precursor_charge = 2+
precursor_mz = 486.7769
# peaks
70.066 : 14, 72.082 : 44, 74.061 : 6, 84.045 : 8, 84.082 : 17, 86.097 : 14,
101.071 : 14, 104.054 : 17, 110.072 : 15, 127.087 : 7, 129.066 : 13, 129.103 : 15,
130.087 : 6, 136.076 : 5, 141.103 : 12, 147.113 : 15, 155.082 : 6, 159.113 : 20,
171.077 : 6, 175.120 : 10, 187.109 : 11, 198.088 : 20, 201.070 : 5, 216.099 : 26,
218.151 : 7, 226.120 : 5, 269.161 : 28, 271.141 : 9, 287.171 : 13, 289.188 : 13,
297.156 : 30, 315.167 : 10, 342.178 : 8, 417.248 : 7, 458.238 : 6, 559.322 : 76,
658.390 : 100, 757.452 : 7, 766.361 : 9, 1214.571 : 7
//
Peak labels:
- y1 +K, 147.113
- y2 +A, 218.151
- y3 +A, 289.188
- y4 +Q, 417.248
- y6 +AA, 559.322
- y7 +V, 658.390
- y8 +V, 757.452
- b2 +AG, 129.066
- b3 +S, 216.099
- b4 +V, 315.167
- y1-18, 129.103
- y1-17, 130.087
- b3-18, 198.088
- b4-18, 297.156
- a2, 101.071
- a4, 287.171
- internal SV-28, 159.113
- internal SV, 187.109
- internal AAQ, 271.141
- internal AAQA, 342.178
- imm. V, 72.082
- imm. Q-17, 84.045
- imm. K-17, 84.082
Peptide candidates:
1. AGSVVAAQAAK - 99%
Mods: none; Elemental formula: C41H73N13O14; Precursor error: -0.8 ppm; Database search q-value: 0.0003

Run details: Sample: Enterobacter cloacae. Experimental condition: strain: ATCC 23355; material: cell lysate; extract: streptavidin enrichment of click-labelled proteins. For digestion, trypsin was used. Instrument = Q Exactive Plus. Charge deconvolution was applied to those fragments whose charge was readable.